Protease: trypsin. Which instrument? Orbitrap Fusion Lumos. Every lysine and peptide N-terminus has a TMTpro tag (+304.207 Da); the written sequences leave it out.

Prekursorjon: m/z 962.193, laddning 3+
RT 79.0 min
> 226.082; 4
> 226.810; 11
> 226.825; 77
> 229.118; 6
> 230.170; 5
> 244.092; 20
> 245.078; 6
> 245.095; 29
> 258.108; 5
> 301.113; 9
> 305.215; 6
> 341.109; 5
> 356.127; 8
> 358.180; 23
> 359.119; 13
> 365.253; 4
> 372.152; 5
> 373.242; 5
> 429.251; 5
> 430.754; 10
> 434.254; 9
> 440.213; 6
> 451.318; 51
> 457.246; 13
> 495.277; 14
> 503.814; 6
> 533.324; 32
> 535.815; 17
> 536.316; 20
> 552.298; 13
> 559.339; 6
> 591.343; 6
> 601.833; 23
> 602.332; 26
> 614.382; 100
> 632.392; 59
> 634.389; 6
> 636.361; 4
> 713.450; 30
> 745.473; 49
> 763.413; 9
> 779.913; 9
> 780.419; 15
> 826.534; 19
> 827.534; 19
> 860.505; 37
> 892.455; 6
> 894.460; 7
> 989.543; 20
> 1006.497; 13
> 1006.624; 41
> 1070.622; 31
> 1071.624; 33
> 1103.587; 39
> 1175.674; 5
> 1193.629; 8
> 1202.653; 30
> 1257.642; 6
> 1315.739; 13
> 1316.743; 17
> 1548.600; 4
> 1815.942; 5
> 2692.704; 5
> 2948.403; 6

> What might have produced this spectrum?
EVVIDENVINEGAQPM[Oxidation]LVYK
Conf.: 0.99
Other possibilities: none

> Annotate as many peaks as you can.
226.082: EN-H2O internal, 229.118: ID internal, 244.092: EN internal, 245.078: DE internal, 245.095: PM[Oxidation] internal, 258.108: EGA internal, 301.113: NEG internal, 305.215: tag ion, 341.109: DEN-H2O internal, 358.180: PM[Oxidation]L internal, 359.119: DEN internal, 372.152: NEGA internal, 434.254: b1, 451.318: y1, 457.246: PM[Oxidation]LV internal, 503.814: y6-CH4SO++, 533.324: b2, 535.815: y6++, 536.316: y6++ isotope, 614.382: y2, 632.392: b3, 713.450: y3, 745.473: b4, 826.534: y4, 827.534: y4 isotope, 860.505: b5, 989.543: b6, 1006.624: y6-CH4SO, 1070.622: y6, 1071.624: y6 isotope, 1103.587: b7, 1202.653: b8, 1315.739: b9, 1316.743: b9 isotope

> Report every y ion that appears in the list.
y1, y2, y3, y4 and y6.

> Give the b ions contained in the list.
b1, b2, b3, b4, b5, b6, b7, b8 and b9.